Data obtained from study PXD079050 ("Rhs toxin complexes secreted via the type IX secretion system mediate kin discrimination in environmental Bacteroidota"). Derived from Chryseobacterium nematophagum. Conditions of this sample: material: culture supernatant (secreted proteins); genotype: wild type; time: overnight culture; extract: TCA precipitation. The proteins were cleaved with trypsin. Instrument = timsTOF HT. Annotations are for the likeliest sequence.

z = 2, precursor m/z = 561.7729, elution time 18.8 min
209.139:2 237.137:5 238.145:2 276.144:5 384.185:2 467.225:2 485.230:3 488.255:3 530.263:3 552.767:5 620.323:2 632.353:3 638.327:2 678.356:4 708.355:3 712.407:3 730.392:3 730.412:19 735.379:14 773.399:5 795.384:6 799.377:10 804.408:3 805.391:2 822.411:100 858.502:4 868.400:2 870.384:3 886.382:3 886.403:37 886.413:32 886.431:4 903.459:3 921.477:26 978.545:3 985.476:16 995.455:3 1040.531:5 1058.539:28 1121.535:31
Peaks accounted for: 822.411: y8-CH4SO, 886.413: y8, 921.477: y9-CH4SO, 985.476: y9, 735.379: y7-CH4SO, 799.377: y7, 237.137: b2, 552.767: precursor-H2O^2, 678.356: y6-CH4SO, 868.400: y8-H2O, 638.327: b7, 209.139: a2, 620.323: b7-H2O
Likeliest peptide: HVSGGSLYM(+15.99)R
Match confidence: 0.90
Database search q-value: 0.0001
Stretches of unproven order: G4-L7, Y8-R10